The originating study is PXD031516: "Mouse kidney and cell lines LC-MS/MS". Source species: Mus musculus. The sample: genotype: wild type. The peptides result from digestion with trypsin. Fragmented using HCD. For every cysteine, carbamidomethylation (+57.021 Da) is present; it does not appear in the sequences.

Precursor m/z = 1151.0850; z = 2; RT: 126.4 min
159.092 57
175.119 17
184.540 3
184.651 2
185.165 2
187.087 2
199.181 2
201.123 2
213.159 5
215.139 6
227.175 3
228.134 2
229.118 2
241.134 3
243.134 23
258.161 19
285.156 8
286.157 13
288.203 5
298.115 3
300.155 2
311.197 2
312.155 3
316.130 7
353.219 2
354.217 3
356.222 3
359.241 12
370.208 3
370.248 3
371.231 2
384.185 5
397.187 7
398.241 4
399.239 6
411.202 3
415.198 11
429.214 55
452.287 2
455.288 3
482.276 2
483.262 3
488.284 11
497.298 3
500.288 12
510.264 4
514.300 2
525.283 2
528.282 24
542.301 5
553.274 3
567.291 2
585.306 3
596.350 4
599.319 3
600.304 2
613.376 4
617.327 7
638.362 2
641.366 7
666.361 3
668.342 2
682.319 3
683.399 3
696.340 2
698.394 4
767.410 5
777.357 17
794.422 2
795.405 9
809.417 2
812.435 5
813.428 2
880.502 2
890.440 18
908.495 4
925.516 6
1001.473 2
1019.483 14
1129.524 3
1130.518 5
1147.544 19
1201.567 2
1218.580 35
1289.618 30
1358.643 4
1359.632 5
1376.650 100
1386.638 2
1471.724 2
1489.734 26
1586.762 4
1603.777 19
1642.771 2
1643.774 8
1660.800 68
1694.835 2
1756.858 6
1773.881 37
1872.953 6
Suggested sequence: LEWVLGNISAAQELCEEALR
How sure: firm
Chemical formula: C100H161N27O33S
Calculated mass: 2300.1471 Da
Explained intensity: 87%
Source protein: Pre-mRNA-processing factor 6 (Prpf6, Q91YR7)
Residues: 684-703
Observed mass: 2300.155 Da
Order taken from the database: L1-E2
Fragment ions: 1376.650 (y(12)); 1660.800 (y(15)); 159.092 (imm(W)); 429.214 (b(3)); 1773.881 (y(16)); 1218.580 (y(10)); 1289.618 (y(11)); 1489.734 (y(13)); 528.282 (b(4)); 243.134 (b(2)); 1147.544 (y(9)); 1603.777 (y(14)); 258.161 (internal WV-CO); 890.440 (y(7)); 175.119 (y(1)); 777.357 (y(6)); 1019.483 (y(8)); 286.157 (internal WV); 359.241 (y(3)); 500.288 (a(4)); 415.198 (internal EWV); 488.284 (y(4)); 795.405 (b(7)-NH3); 285.156 (internal LGN); 1643.774 (y(15)-NH3); 316.130 (internal EW); 641.366 (b(5)); 397.187 (internal EWV-H2O); 617.327 (y(5)); 215.139 (a(2)); 1756.858 (y(16)-NH3); 925.516 (b(8)); 399.239 (internal WVL); 1872.953 (y(17)); 1130.518 (y(9)-NH3); 288.203 (y(2)); 812.435 (b(7)); 1359.632 (y(12)-NH3); 213.159 (internal VL); 398.241 (internal LGNI); 613.376 (a(5)); 698.394 (b(6)); 1358.643 (y(12)-H2O); 908.495 (b(8)-NH3); 1586.762 (y(14)-NH3); 1129.524 (y(9)-H2O); 411.202 (b(3)-H2O); 599.319 (y(5)-H2O); 794.422 (b(7)-H2O); 228.134 (internal NI); 600.304 (y(5)-NH3); 201.123 (internal IS); 185.165 (internal VL-CO); 1001.473 (y(8)-H2O); 1471.724 (y(13)-H2O)